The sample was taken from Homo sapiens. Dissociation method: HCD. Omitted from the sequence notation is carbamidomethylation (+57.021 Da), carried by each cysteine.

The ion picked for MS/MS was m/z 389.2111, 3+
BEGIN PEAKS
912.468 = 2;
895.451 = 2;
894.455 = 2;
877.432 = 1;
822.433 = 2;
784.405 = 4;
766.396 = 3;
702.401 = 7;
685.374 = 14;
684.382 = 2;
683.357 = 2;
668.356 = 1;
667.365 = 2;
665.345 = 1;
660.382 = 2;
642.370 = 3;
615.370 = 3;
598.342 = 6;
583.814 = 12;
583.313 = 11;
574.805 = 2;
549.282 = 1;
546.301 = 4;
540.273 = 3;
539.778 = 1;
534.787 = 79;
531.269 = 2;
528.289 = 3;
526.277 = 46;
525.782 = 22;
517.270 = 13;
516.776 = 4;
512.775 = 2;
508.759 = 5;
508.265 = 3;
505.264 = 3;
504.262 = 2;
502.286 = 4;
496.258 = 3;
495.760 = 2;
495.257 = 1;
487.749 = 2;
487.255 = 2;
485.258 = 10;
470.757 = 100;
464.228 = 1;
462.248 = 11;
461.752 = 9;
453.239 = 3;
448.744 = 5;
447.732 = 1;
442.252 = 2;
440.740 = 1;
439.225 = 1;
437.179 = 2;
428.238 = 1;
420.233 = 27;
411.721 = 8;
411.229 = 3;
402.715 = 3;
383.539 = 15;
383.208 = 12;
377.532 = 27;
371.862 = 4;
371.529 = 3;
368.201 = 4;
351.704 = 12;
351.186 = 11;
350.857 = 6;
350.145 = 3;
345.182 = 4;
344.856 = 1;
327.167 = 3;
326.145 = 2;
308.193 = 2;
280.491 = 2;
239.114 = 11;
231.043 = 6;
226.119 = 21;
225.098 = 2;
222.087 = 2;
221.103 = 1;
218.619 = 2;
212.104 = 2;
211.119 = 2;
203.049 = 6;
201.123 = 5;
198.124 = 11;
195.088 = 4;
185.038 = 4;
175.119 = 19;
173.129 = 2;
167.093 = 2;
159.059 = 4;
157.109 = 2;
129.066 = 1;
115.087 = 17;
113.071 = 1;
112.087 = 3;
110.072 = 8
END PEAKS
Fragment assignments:
175.119: y1
502.286: y4
615.370: y5
702.401: y6
351.704: y6++
420.233: y7++
280.491: y7+++
470.757: y8++
534.787: y9++
226.119: b2
327.167: b3
464.228: b4
496.258: b9++
157.109: y1-H2O
428.238: y3-NH3
485.258: y4-NH3
598.342: y5-NH3
685.374: y6-NH3
822.433: y7-NH3
411.229: y7-H2O++
411.721: y7-NH3++
461.752: y8-H2O++
462.248: y8-NH3++
525.782: y9-H2O++
526.277: y9-NH3++
487.255: b9-H2O++
487.749: b9-NH3++
198.124: a2
383.208: parent-H2O+++
383.539: parent-NH3+++
583.313: parent++
173.129: internal SL-CO
201.123: internal SL
211.119: internal TH-CO
221.103: internal TH-H2O
225.098: internal HS
239.114: internal TH
326.145: internal THS
110.072: imm(H)
112.087: imm(R-NH3)
583.814: parent++ iso1
Proposed peptide: PQTHSLGNRR (near certain)
Modified residues: none
Mass error: +0.2 ppm
Matched intensity: 71%
Observed mass: 1164.611 Da